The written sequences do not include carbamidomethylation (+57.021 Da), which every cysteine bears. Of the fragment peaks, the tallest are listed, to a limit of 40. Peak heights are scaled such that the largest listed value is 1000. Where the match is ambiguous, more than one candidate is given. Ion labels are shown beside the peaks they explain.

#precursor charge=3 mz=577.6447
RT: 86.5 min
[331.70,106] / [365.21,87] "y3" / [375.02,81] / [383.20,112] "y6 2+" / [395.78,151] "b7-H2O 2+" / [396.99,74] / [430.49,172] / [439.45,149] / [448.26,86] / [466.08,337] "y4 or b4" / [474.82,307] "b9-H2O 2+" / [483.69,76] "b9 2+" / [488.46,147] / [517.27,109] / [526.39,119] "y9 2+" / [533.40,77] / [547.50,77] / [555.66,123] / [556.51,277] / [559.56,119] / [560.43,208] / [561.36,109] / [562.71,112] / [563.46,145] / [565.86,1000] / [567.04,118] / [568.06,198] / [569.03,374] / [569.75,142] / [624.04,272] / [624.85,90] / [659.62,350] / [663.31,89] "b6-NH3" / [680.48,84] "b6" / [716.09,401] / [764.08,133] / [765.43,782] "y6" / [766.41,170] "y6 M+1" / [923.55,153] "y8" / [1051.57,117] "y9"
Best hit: QLSHTIQSAWITFAK, 0.99
Modified residues: none
Intensity explained: 33%
Bond coverage: 4 of 14
From protein: Para-nitrobenzyl esterase (pnbA, P37967)
Protein positions: 427-441
Species: Bacillus subtilis

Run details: Taxonomy: Bacillus subtilis subsp. subtilis str. 168. Sample conditions: strain: 168 trp+; material: cells; extract: Lys-C digest; method: LTQ Orbitrap Elite, CID. Fragmentation technique: CID. Fragment m/z values are accurate only to about 0.5.